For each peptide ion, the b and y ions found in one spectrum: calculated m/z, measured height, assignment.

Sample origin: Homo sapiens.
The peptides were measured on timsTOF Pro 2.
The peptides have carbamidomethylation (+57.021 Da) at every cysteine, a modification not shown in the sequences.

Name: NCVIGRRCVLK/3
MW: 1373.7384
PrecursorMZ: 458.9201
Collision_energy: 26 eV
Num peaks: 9
275.081 41 b2
444.763 73 y7(2+)
501.305 46 y8(2+)
519.296 40 y4
550.840 100 y9(2+)
558.282 27 b9(2+)
614.824 47 b10(2+)
630.855 98 y10(2+)
675.397 22 y5

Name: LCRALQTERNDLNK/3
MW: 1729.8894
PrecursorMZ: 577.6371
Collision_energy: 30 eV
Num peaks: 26
261.156 25 y2
274.122 13 b2
307.676 17 b5(2+)
371.705 31 b6(2+)
374.240 18 y3
380.209 21 y6(2+)
486.750 38 b8(2+)
495.254 19 y8(2+)
501.260 9 b4
559.283 14 y9(2+)
564.801 14 b9(2+)
603.310 16 y5
614.344 17 b5
621.822 28 b10(2+)
651.344 28 y11(2+)
679.336 100 b11(2+)
729.395 14 y12(2+)
735.878 61 b12(2+)
742.403 11 b6
759.411 15 y6
792.899 74 b13(2+)
809.410 17 y13(2+)
843.451 12 b7
888.453 25 y7
972.493 11 b8
989.501 9 y8

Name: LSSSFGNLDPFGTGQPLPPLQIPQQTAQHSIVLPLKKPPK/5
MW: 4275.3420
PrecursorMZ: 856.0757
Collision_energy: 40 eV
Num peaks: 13
341.218 63 y3
404.276 77 y7(2+)
579.277 100 b6
710.492 9 y6
806.404 61 b8
807.545 52 y7
829.012 31 y15(2+)
921.431 63 b9
1005.597 70 y18(2+)
1165.552 39 b11
1222.574 70 b12
1231.236 48 y22(2+)
1279.763 65 y23(2+)

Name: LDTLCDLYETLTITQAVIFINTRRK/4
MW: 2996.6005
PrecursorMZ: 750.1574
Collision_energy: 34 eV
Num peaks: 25
330.166 27 b3
443.250 23 b4
467.783 36 y7(2+)
560.363 24 y4
573.859 18 y9(2+)
603.281 26 b5
609.378 48 y10(2+)
673.407 40 y11(2+)
674.406 35 y5
718.308 24 b6
723.931 100 y12(2+)
780.473 28 y13(2+)
830.996 59 y14(2+)
831.392 13 b7
887.539 40 y15(2+)
934.558 19 y7
938.062 29 y16(2+)
994.455 29 b8
1002.584 23 y17(2+)
1047.642 19 y8
1084.115 22 y18(2+)
1123.498 33 b9
1140.657 11 y19(2+)
1146.711 15 y9
1224.545 22 b10

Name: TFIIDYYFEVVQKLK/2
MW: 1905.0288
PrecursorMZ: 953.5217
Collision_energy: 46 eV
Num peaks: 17
249.123 84 b2
362.207 64 b3
475.292 37 b4
516.350 16 y4
590.318 64 b5
615.419 100 y5
714.487 53 y6
753.382 86 b6
843.530 31 y7
916.445 27 b7
990.598 46 y8
1153.662 35 y9
1316.725 22 y10
1390.693 42 b11
1431.752 42 y11
1544.836 18 y12
1657.920 32 y13

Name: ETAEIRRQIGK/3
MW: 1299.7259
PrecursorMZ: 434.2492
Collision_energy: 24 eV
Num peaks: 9
428.735 66 b7(2+)
435.785 100 y7(2+)
492.765 32 b8(2+)
500.307 83 y8(2+)
535.825 45 y9(2+)
577.817 81 b10(2+)
586.349 68 y10(2+)
601.378 78 y5
999.606 31 y8

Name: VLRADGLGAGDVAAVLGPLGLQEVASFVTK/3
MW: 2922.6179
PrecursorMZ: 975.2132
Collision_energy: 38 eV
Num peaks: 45
248.160 22 y2
347.229 45 y3
494.297 30 y4
513.272 16 b11(2+)
555.325 56 b5
562.807 12 b12(2+)
581.329 59 y5
589.824 45 y11(2+)
598.325 46 b13(2+)
633.844 25 b14(2+)
652.366 91 y6
683.378 100 b15(2+)
694.893 64 y13(2+)
723.404 33 y14(2+)
725.430 25 b7
739.920 73 b16(2+)
751.435 52 y7
768.431 93 b17(2+)
779.946 87 y15(2+)
829.480 51 y16(2+)
864.998 42 y17(2+)
873.499 67 b19(2+)
880.477 45 y8
902.010 72 b20(2+)
910.510 22 b10
958.552 53 b21(2+)
1008.536 26 y9
1022.581 30 b22(2+)
1025.537 27 b11
1087.102 34 b23(2+)
1121.620 28 y10
1124.606 33 b12
1136.637 23 b24(2+)
1172.155 29 b25(2+)
1178.642 32 y11
1195.643 39 b13
1266.680 26 b14
1291.726 45 y12
1338.740 18 b28(2+)
1365.749 37 b15
1388.778 25 y13
1445.800 53 y14
1478.833 28 b16
1535.854 53 b17
1558.884 31 y15

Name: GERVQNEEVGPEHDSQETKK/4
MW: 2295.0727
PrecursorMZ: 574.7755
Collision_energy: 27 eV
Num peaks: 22
343.172 70 b3
376.255 14 y3
407.196 100 b7(2+)
442.241 10 b4
471.717 79 b8(2+)
486.741 85 y8(2+)
521.252 88 b9(2+)
570.299 22 b5
599.789 26 y10(2+)
628.299 78 y11(2+)
677.833 69 y12(2+)
684.342 67 b6
720.389 30 y6
742.355 65 y13(2+)
788.853 93 b14(2+)
806.876 35 y14(2+)
813.385 76 b7
835.416 68 y7
863.898 46 y15(2+)
942.428 31 b8
972.474 5 y8
1101.517 68 y9

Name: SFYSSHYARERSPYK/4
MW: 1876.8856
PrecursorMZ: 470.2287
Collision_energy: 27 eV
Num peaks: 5
407.229 76 y3
585.307 65 y9(2+)
697.352 77 y11(2+)
740.868 100 y12(2+)
779.405 98 y6